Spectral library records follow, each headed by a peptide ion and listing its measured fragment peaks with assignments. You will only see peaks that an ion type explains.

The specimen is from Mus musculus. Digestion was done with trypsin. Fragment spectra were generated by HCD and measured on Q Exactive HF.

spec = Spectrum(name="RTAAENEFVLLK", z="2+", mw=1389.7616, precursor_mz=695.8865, peak_mz=np.array([102.055, 120.081, 129.102, 130.086, 147.112, 185.165, 213.159, 242.186, 260.196, 373.281, 460.217, 472.348, 529.271, 643.315, 772.356, 919.424, 990.497, 1018.493, 1103.582, 1114.547, 1131.577, 1216.659, 1244.657]), int=np.array([19, 80, 100, 40, 68, 14, 7, 6, 37, 18, 4, 6, 7, 4, 52, 52, 27, 60, 19, 5, 50, 9, 16]), annotation=["immonium E", "immonium F", "y1-18", "y1-17", "y1", "int VL-28", "int VL", "y2-18", "y2", "y3", "b8(2+)", "y4", "b5", "b6", "b7", "b8", "a9", "b9", "a10", "b10-17", "b10", "y11-18", "b11"])
Assignment confidence: 99%

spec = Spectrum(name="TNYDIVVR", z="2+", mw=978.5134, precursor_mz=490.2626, peak_mz=np.array([112.087, 136.076, 158.092, 175.119, 198.087, 199.071, 216.098, 274.186, 373.254, 486.338, 601.367, 764.428, 861.446, 878.470]), int=np.array([14, 71, 20, 91, 13, 18, 70, 16, 41, 81, 53, 100, 14, 9]), annotation=["immonium R-17", "immonium Y", "y1-17", "y1", "b2-18", "b2-17", "b2", "y2", "y3", "y4", "y5", "y6", "y7-17", "y7"])
Assignment confidence: 99%